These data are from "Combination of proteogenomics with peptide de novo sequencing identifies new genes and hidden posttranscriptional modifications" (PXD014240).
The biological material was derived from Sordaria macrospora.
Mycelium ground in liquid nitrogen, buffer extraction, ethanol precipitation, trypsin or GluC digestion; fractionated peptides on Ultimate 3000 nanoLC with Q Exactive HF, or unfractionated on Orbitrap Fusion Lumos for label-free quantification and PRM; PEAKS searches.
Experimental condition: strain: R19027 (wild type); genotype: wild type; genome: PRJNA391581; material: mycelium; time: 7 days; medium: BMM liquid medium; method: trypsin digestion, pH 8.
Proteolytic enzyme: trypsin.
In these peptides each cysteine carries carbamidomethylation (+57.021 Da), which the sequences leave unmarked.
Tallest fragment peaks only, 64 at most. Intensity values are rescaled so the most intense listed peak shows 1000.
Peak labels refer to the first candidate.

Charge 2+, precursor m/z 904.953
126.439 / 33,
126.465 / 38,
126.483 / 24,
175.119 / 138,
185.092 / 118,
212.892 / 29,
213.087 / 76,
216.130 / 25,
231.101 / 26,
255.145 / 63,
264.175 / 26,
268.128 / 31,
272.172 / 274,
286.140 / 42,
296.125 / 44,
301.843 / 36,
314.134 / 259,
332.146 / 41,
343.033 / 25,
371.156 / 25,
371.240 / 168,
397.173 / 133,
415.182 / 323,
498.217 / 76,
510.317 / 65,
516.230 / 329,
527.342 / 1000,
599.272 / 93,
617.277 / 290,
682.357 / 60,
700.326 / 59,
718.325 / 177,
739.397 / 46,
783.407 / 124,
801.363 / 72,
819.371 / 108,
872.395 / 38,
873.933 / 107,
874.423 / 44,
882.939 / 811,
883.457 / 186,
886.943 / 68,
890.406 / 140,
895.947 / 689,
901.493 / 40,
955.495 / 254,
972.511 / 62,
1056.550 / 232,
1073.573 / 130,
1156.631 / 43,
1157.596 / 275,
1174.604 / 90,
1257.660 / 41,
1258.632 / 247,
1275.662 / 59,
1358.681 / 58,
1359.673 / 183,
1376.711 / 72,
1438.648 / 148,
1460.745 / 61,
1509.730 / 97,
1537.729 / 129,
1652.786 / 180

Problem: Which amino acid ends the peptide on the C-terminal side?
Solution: Arginine (R).

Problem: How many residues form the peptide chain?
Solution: The peptide has 17 residues.

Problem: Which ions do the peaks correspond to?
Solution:
175.119  y1
272.172  y2
371.240  y3
527.342  y4
901.493  y8
972.511  y9
1073.573  y10
1174.604  y11
1275.662  y12
1376.711  y13
739.397  y14^2
231.101  b2
332.146  b3
1438.648  b14
1537.729  b15
255.145  y2-17
510.317  y4-17
682.357  y6-17
783.407  y7-17
955.495  y9-17
1056.550  y10-17
1157.596  y11-17
1257.660  y12-18
1258.632  y12-17
1358.681  y13-18
1359.673  y13-17
1460.745  y14-17
213.087  b2-18
314.134  b3-18
415.182  b4-18
516.230  b5-18
617.277  b6-18
718.325  b7-18
819.371  b8-18
890.406  b9-18
1509.730  a15
895.947  precursor-18^2

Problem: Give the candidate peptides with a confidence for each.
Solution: {"[Acetyl]-STTTTTTTATTGDRVPR": "99%"}

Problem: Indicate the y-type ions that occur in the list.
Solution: y1, y2, y3, y4, y8, y9, y10, y11, y12, y13 and y14.

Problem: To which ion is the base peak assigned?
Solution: m/z 527.342 corresponds to y4, i.e. the last 4 residues (RVPR), charge 1+.